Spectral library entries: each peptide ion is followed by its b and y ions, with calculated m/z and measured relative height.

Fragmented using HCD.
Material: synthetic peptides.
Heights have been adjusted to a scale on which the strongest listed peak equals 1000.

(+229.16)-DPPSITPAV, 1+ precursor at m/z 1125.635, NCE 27
286.176, 30 (y3)
345.197, 320 (b1)
387.224, 20 (y4)
442.250, 50 (b2)
626.335, 110 (b4)
684.393, 40 (y7)
739.419, 390 (b5)
781.445, 1000 (y8)
840.466, 650 (b6)
937.519, 20 (b7)
1008.556, 90 (b8)

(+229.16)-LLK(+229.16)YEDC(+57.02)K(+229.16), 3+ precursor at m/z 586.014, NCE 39
343.254, 520 (b1)
376.276, 250 (y1)
407.302, 260 (b3++)
456.338, 240 (b2)
488.833, 110 (b4++)
536.306, 1000 (y2)
553.355, 280 (b5++)
610.868, 850 (b6++)
650.852, 260 (y6++)
651.333, 360 (y3)
690.883, 50 (b7++)
707.394, 360 (y7++)
780.376, 180 (y4)
943.439, 220 (y5)
976.660, 20 (b4)
1220.729, 50 (b6)

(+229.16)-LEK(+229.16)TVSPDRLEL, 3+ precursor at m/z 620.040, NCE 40
132.102, 270 (y1)
343.254, 590 (b1)
415.281, 270 (b3++)
465.805, 470 (b4++)
472.297, 430 (b2)
515.339, 670 (b5++)
530.330, 840 (y4)
558.855, 920 (b6++)
664.895, 1000 (b8++)
693.911, 300 (y10++)
742.409, 220 (y6)
758.433, 400 (y11++)
829.441, 320 (y7)
928.510, 180 (y8)
1029.557, 150 (y9)

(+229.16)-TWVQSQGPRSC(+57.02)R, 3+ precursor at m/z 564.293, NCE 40
168.078, 10 (y2++)
175.119, 690 (y1)
331.218, 440 (b1)
335.150, 80 (y2)
338.171, 40 (y5++)
366.682, 60 (y6++)
422.182, 220 (y3)
430.711, 40 (y7++)
474.227, 80 (y8++)
517.297, 1000 (b2)
538.257, 80 (y9++)
587.791, 130 (y10++)
616.366, 710 (b3)
635.349, 20 (b9++)
675.336, 30 (y5)
680.831, 210 (y11++)
732.357, 110 (y6)
744.424, 260 (b4)
758.880, 90 (b11++)
831.456, 100 (b5)
860.416, 20 (y7)
947.448, 50 (y8)
959.515, 20 (b6)
1075.506, 30 (y9)
1174.575, 20 (y10)
1360.654, 20 (y11)

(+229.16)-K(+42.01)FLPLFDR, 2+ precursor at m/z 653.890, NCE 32
175.119, 1000 (y1)
290.146, 40 (y2)
379.244, 60 (b4++)
400.276, 390 (b1)
437.214, 30 (y3)
547.344, 260 (b2)
550.298, 10 (y4)
647.351, 260 (y5)
660.428, 760 (b3)
757.481, 20 (b4)
760.435, 70 (y6)
870.565, 200 (b5)
907.504, 250 (y7)
1017.633, 50 (b6)
1132.660, 310 (b7)

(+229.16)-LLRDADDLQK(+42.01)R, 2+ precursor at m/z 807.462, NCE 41
175.119, 940 (y1)
343.254, 650 (b1)
345.224, 170 (y2)
456.338, 310 (b2)
457.269, 260 (b6++)
473.283, 80 (y3)
514.782, 730 (b7++)
571.324, 60 (b8++)
586.367, 1000 (y4)
612.439, 130 (b3)
635.354, 80 (b9++)
701.394, 510 (y5)
720.406, 20 (b10++)
727.466, 170 (b4)
798.503, 60 (b5)
887.458, 270 (y7)
913.530, 410 (b6)
1002.485, 110 (y8)
1028.557, 510 (b7)
1141.641, 70 (b8)
1269.700, 100 (b9)
1439.806, 50 (b10)

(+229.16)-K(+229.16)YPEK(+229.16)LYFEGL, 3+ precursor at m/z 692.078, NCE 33
132.102, 238 (y1)
189.123, 333 (y2)
294.218, 572 (b1++)
318.166, 143 (y3)
375.749, 1000 (b2++)
465.234, 143 (y4)
488.797, 381 (b4++)
587.428, 143 (b1)
662.871, 95 (y9++)
667.426, 524 (b5++)
723.968, 429 (b6++)
750.491, 95 (b2)
805.500, 619 (b7++)
879.034, 381 (b8++)
943.555, 381 (b9++)
972.066, 143 (b10++)
1098.640, 95 (y7)
1324.735, 286 (y9)
1487.798, 95 (y10)

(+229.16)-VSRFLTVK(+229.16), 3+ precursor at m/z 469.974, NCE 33
238.176, 30 (y2++)
286.690, 630 (b3++)
288.700, 30 (y3++)
329.239, 140 (b1)
360.224, 90 (b4++)
376.276, 1000 (y1)
416.271, 80 (b2)
416.766, 80 (b5++)
467.290, 170 (b6++)
475.344, 800 (y2)
496.826, 30 (y6++)
516.824, 140 (b7++)
540.342, 180 (y7++)
576.392, 840 (y3)
689.476, 150 (y4)
832.524, 20 (b5)
836.544, 120 (y5)

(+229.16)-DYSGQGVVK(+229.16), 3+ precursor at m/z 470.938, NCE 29
376.276, 480 (y1)
475.344, 1000 (y2)
508.260, 300 (b2)
574.413, 90 (y3)
595.292, 120 (b3)
631.434, 400 (y4)
652.314, 100 (b4)
780.373, 30 (b5)
837.394, 90 (b6)

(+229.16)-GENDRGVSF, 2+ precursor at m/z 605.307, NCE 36
166.086, 329 (y1)
253.118, 519 (y2)
287.192, 101 (b1)
401.206, 468 (b5++)
416.234, 215 (b2)
429.717, 127 (b6++)
479.251, 165 (b7++)
522.767, 392 (b8++)
530.277, 253 (b3)
565.309, 797 (y5)
645.304, 1000 (b4)
680.336, 76 (y6)
794.379, 304 (y7)
923.422, 89 (y8)

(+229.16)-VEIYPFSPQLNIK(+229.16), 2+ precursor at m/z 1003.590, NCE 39
329.239, 280 (b1)
376.276, 370 (y1)
458.281, 1000 (b2)
471.303, 20 (y6++)
489.360, 140 (y2)
571.365, 560 (b3)
603.403, 180 (y3)
716.487, 90 (y4)
734.429, 360 (b4)
831.481, 20 (b5)
844.545, 10 (y5)
941.598, 180 (y6)
978.550, 50 (b6)
1028.630, 60 (y7)
1065.582, 60 (b7)
1175.699, 20 (y8)
1272.751, 90 (y9)
1435.815, 20 (y10)

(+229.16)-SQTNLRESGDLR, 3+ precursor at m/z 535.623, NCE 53
175.119, 950 (y1)
288.203, 1000 (y2)
317.202, 290 (b1)
403.230, 20 (y3)
445.261, 310 (b2)
460.251, 50 (y4)
465.272, 20 (b6++)
473.259, 20 (y8++)
546.308, 140 (b3)
547.283, 110 (y5)
601.820, 10 (b9++)
659.333, 60 (b10++)
660.351, 170 (b4)
676.326, 60 (y6)
773.435, 40 (b5)

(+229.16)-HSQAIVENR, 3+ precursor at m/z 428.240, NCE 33
175.119, 150 (y1)
184.118, 60 (b1++)
227.634, 70 (b2++)
289.162, 340 (y2)
291.664, 560 (b3++)
327.182, 600 (b4++)
367.229, 280 (b1)
383.724, 50 (b5++)
418.204, 350 (y3)
454.261, 170 (b2)
517.273, 1000 (y4)
582.320, 170 (b3)
630.357, 350 (y5)
653.357, 330 (b4)
701.394, 340 (y6)
766.441, 50 (b5)

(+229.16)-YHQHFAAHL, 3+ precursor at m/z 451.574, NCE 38
132.102, 140 (y1)
265.650, 120 (b2++)
269.161, 560 (y2)
329.679, 240 (b3++)
340.198, 110 (y3)
348.185, 70 (y6++)
393.234, 830 (b1)
398.209, 960 (b4++)
411.235, 150 (y4)
471.743, 650 (b5++)
507.261, 570 (b6++)
530.292, 1000 (b2)
542.780, 170 (b7++)
558.303, 170 (y5)
658.351, 830 (b3)
695.362, 50 (y6)
795.410, 100 (b4)
1013.515, 60 (b6)
1084.553, 30 (b7)